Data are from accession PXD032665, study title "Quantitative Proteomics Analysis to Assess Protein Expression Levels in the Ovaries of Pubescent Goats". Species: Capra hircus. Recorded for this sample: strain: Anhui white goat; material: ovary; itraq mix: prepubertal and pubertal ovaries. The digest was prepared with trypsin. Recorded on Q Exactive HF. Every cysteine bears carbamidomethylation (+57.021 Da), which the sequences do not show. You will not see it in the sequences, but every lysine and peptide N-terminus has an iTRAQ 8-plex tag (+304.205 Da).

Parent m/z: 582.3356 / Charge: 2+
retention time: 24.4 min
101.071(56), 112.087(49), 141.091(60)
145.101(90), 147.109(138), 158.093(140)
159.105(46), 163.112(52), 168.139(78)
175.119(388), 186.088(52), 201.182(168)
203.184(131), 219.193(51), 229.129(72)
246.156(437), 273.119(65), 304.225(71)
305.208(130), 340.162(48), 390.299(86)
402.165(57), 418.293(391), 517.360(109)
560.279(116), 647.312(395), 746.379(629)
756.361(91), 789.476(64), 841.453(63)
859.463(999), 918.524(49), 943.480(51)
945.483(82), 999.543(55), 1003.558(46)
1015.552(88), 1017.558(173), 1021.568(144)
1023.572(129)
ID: IVSGQEAR
Probability: 99%
Modified residues: only the fixed ones
Formula: C42[13C]7H86N15[15N]O16
Calculated mass: 1162.6613 Da
Backbone bonds with an ion: 6 of 7
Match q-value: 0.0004
Measured neutral mass: 1162.657 Da
Stretches of unproven order: G4-Q5
Peak assignments:
m/z 101.071: Imm-Q
m/z 112.087: Imm-R-NH3
m/z 158.093: y1-NH3
m/z 175.119: y1
m/z 186.088: GQ internal
m/z 229.129: y2-NH3
m/z 246.156: y2
m/z 273.119: SGQ internal
m/z 390.299: a1
m/z 402.165: SGQE internal
m/z 418.293: b1
m/z 517.360: b2
m/z 560.279: y5
m/z 647.312: y6
m/z 746.379: y7
m/z 789.476: b5
m/z 918.524: b6